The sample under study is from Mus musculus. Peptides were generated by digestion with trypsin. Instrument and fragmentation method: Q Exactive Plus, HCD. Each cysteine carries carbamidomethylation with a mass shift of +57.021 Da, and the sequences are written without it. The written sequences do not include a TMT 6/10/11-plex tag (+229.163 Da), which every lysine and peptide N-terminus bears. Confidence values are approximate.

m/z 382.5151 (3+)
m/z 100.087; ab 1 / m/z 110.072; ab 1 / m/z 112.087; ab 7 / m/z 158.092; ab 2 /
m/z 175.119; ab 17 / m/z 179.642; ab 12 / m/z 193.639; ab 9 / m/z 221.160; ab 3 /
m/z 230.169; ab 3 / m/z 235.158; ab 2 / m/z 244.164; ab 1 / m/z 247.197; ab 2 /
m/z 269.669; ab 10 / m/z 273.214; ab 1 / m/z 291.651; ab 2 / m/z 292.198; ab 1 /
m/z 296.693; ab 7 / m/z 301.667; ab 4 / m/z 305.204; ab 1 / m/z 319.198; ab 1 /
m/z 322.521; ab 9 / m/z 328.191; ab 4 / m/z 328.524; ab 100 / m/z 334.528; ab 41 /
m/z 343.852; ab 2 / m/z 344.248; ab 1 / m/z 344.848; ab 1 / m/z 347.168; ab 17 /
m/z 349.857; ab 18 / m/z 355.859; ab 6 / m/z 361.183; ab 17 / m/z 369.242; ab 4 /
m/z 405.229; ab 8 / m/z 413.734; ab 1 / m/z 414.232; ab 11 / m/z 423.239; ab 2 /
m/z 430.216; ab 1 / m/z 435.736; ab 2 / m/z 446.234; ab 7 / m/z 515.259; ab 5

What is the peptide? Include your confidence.
RM[+15.9949]S[+79.9663]VGDR (99%)

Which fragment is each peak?
imm(R-NH3) at 112.087, y1-NH3 at 158.092, y1 at 175.119, b1²⁺ at 193.639, cleaved tag at 230.169, b3-H3PO4²⁺ at 301.667, y3 at 347.168, precursor-H3PO4³⁺ at 349.857, precursor-CH4SO³⁺ at 361.183, y4 at 446.234, y5-H3PO4 at 515.259

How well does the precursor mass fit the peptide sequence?
The mass error is -2.5 ppm, as the calculated m/z is 382.5160.